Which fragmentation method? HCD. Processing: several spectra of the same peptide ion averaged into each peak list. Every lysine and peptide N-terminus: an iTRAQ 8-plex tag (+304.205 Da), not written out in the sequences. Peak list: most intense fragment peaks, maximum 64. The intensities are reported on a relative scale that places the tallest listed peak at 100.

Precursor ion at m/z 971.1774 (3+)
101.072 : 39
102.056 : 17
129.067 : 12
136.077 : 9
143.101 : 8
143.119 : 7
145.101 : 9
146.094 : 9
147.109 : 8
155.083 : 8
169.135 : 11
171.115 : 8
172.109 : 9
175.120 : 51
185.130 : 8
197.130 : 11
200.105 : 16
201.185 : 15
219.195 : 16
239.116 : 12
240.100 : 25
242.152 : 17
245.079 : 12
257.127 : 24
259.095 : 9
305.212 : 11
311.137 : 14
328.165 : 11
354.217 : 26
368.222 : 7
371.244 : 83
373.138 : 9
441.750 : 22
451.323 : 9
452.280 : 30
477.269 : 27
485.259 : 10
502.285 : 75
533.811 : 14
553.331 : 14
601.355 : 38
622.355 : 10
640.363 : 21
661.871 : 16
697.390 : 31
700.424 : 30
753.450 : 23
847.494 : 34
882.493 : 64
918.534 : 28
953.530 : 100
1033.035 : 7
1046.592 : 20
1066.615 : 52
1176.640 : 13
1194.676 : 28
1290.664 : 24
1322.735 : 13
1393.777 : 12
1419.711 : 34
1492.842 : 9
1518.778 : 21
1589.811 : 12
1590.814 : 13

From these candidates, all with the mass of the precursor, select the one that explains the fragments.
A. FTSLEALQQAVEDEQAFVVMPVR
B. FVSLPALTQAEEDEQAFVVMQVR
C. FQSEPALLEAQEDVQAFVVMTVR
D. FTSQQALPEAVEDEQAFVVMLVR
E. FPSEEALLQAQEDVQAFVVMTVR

A (FTSLEALQQAVEDEQAFVVMPVR). Matched b and y ions per candidate: 23 for A, 3 for B, 3 for C, 4 for D and 3 for E.

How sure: high
Assignments:
* 101.072 = Q immonium
* 102.056 = E immonium
* 143.119 = internal-AV-CO
* 169.135 = internal-PV-CO
* 171.115 = internal-AV
* 172.109 = internal-QA-CO
* 175.120 = y1
* 185.130 = internal-AL
* 197.130 = internal-PV
* 200.105 = internal-QA
* 242.152 = internal-LQ
* 245.079 = internal-ED
* 257.127 = internal-QQ
* 305.212 = cleaved tag
* 328.165 = internal-QQA
* 354.217 = y3-NH3
* 371.244 = y3
* 373.138 = internal-DEQ
* 452.280 = b1
* 485.259 = y4-NH3
* 502.285 = y4
* 553.331 = b2
* 601.355 = y5
* 622.355 = b3-H2O
* 640.363 = b3
* 700.424 = y6
* 753.450 = b4
* 847.494 = y7
* 882.493 = b5
* 918.534 = y8
* 953.530 = b6
* 1046.592 = y9
* 1066.615 = b7
* 1194.676 = b8
* 1290.664 = y11
* 1322.735 = b9
* 1393.777 = b10
* 1419.711 = y12
* 1492.842 = b11
* 1518.778 = y13
* 1589.811 = y14
* 1590.814 = y14 isotope